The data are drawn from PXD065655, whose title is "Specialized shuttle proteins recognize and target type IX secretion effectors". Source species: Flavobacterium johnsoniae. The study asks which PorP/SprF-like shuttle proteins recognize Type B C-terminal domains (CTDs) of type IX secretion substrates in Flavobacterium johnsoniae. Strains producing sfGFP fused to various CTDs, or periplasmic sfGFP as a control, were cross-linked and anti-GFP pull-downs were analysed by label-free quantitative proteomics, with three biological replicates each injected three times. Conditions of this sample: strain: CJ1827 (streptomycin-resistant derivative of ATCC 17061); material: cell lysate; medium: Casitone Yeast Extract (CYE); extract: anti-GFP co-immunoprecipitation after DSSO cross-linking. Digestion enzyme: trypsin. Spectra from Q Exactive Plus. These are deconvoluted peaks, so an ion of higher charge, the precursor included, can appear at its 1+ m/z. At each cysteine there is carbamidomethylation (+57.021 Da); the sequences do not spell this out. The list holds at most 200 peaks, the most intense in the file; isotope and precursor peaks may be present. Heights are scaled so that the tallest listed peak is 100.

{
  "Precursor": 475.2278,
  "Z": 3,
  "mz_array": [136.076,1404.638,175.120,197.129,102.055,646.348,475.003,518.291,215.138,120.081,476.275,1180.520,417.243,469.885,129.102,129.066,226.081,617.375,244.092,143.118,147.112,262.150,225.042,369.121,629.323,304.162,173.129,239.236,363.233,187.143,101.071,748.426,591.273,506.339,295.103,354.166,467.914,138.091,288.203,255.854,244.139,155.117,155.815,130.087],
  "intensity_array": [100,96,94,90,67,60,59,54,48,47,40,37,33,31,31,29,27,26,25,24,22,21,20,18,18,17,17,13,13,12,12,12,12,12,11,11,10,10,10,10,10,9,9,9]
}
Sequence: EIENYEQTLER, very strong, 99%
Monoisotopic mass: 1422.6627 Da
Mass error: -0.8 ppm
Bonds covered: 6 of 10
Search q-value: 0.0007
Organism: Flavobacterium johnsoniae
Order not shown by the fragments: E1-I2, E3-E6
Marked peaks:
ion	m/z
imm Q	101.071
a1	102.055
imm Y	136.076
y1	175.120
a2	215.138
int(EN-18)	226.081
int(EN)	244.092
y2	304.162
b3-18	354.166
y3	417.243
y4	518.291
y9(2+)	591.273
y5-17	629.323
y5	646.348